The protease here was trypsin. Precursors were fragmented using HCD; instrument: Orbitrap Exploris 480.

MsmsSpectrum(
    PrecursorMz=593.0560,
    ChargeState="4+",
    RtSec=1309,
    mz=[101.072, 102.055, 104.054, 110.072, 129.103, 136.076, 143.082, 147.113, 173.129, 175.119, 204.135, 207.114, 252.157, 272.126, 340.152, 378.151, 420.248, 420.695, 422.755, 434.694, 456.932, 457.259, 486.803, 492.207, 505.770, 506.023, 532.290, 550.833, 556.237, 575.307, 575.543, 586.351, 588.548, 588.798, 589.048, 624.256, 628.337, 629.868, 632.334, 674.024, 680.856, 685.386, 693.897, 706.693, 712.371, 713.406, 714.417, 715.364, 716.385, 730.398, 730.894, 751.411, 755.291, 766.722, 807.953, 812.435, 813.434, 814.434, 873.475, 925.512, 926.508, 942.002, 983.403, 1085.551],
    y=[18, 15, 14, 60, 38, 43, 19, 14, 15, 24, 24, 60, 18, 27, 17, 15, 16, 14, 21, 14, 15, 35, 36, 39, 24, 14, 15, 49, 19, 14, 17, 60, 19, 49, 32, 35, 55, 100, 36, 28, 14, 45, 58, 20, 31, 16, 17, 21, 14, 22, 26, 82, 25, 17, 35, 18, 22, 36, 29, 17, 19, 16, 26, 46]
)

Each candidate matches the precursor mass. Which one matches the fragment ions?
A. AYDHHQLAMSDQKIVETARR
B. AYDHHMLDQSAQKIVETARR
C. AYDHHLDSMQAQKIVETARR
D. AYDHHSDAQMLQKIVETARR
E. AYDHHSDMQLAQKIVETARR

Answer: B, AYDHHMLDQSAQKIVETARR. Matched b and y ions by option: 12 for A, 24 for B, 13 for C, 12 for D and 13 for E.

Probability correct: 90%
Peak assignments: 101.072: Q immonium, 102.055: E immonium, 104.054: M immonium, 110.072: H immonium, 136.076: Y immonium, 175.119: y1, 207.114: a2, 252.157: y4++, 378.151: b6++, 420.248: y11+++, 422.755: y7++, 434.694: b7++, 486.803: y8++, 492.207: b8++, 505.770: y17++++, 506.023: y17++++ iso1, 550.833: y9++, 556.237: b9++, 586.351: y10++, 588.548: precursor-H2O++++, 588.798: precursor-NH3++++, 589.048: precursor-NH3++++ iso1, 624.256: b5, 628.337: y16+++, 629.868: y11++, 674.024: y17+++, 685.386: y12-NH3++, 693.897: y12++, 712.371: y18+++, 713.406: y6-H2O, 751.411: y13++, 755.291: b6, 766.722: y19+++, 807.953: y14++, 873.475: y15++, 942.002: y16++, 983.403: b8